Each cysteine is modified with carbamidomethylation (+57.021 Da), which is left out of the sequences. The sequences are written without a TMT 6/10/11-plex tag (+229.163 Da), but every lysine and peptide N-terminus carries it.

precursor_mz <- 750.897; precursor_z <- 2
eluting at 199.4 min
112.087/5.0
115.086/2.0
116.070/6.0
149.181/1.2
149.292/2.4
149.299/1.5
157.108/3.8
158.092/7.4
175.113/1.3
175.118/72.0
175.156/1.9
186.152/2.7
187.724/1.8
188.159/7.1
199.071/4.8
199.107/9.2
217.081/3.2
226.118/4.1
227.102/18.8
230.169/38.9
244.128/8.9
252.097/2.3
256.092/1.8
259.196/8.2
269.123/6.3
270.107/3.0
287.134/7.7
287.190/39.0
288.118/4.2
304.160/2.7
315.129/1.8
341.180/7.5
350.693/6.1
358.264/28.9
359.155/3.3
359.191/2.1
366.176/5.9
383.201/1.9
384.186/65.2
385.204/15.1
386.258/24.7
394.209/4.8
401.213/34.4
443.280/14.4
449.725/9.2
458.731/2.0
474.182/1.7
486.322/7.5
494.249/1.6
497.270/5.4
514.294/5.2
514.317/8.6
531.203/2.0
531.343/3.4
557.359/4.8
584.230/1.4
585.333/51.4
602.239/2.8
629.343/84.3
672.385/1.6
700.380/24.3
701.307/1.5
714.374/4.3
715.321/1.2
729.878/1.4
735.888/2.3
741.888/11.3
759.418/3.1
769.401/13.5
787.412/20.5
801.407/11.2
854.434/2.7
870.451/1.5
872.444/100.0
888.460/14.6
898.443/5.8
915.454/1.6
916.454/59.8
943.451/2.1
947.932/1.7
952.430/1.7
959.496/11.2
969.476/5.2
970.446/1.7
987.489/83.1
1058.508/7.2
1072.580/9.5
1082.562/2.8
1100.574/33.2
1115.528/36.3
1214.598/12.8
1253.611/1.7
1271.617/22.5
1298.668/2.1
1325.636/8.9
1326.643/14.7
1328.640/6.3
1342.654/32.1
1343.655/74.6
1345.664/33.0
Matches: {"GVGADASEALPER": "secure"}
Elemental formula: C60[13C]4H106N17[15N]O23
Theoretical neutral mass: 1499.7783 Da
Bonds covered: 12 of 12
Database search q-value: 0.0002
Organism: Chlamydomonas reinhardtii
Precursor neutral mass: 1499.779 Da
Ion assignments: 175.118 is y(1), 304.160 is y(2), 401.213 is y(3), 514.294 is y(4), 585.333 is y(5), 714.374 is y(6), 801.407 is y(7), 872.444 is y(8), 1058.508 is y(10), 1115.528 is y(11), 1214.598 is y(12), 287.190 is b(1), 386.258 is b(2), 443.280 is b(3), 514.317 is b(4), 629.343 is b(5), 700.380 is b(6), 787.412 is b(7), 916.454 is b(8), 987.489 is b(9), 1100.574 is b(10), 157.108 is y(1)-H2O, 158.092 is y(1)-NH3, 287.134 is y(2)-NH3, 383.201 is y(3)-H2O, 384.186 is y(3)-NH3, 497.270 is y(4)-NH3, 854.434 is y(8)-H2O, 970.446 is y(9)-NH3, 769.401 is b(7)-H2O, 898.443 is b(8)-H2O, 969.476 is b(9)-H2O, 1082.562 is b(10)-H2O, 259.196 is a(1), 358.264 is a(2), 486.322 is a(4), 672.385 is a(6), 759.418 is a(7), 888.460 is a(8), 959.496 is a(9), 1072.580 is a(10), 741.888 is parent-H2O^2, 199.071 is int(SE-H2O), 199.107 is int(PE-CO), 217.081 is int(SE), 227.102 is int(PE), 270.107 is int(ASE-H2O), 288.118 is int(ASE), 315.129 is int(GADA), 359.155 is int(ASEA), 112.087 is imm R-NH3, 230.169 is cleaved tag

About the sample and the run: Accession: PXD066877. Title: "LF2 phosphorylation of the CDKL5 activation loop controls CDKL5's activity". The sample analysed here came from Chlamydomonas reinhardtii. Sample conditions: method: TMT 6-plex, Q Exactive Plus. Enzyme: trypsin. Ion dissociation was performed by HCD.